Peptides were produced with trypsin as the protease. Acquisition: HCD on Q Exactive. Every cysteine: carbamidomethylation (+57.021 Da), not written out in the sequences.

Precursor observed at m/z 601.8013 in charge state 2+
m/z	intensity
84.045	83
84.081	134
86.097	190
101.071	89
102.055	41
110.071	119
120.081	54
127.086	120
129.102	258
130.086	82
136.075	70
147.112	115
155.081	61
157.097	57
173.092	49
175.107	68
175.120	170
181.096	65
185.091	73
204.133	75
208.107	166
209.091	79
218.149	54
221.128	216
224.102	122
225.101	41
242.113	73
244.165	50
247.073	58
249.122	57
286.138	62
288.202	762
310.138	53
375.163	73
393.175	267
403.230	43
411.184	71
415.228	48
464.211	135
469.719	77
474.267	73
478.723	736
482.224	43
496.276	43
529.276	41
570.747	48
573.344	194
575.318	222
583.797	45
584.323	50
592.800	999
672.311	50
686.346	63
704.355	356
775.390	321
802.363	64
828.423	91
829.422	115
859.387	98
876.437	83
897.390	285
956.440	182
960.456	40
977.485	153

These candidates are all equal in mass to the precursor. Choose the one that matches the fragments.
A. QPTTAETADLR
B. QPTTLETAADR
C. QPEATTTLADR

The answer is A. Compare the matched b and y ions: 9 for A, 4 for B and 4 for C.

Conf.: 0.99
Annotation: 84.05 is immonium E-H2O | 86.10 is immonium L/I | 101.07 is a1 | 102.06 is immonium E | 155.08 is internal TA-H2O | 173.09 is internal TA | 175.12 is y1 | 208.11 is b2-H2O | 209.09 is b2-NH3 | 288.20 is y2 | 310.14 is b3-NH3 | 403.23 is y3 | 411.18 is b4-NH3 | 474.27 is y4 | 482.22 is b5-NH3 | 575.32 is y5 | 592.80 is p-H2O^2 | 686.35 is y6-H2O | 704.36 is y6 | 775.39 is y7 | 876.44 is y8 | 897.39 is b9-H2O | 960.46 is y9-NH3 | 977.49 is y9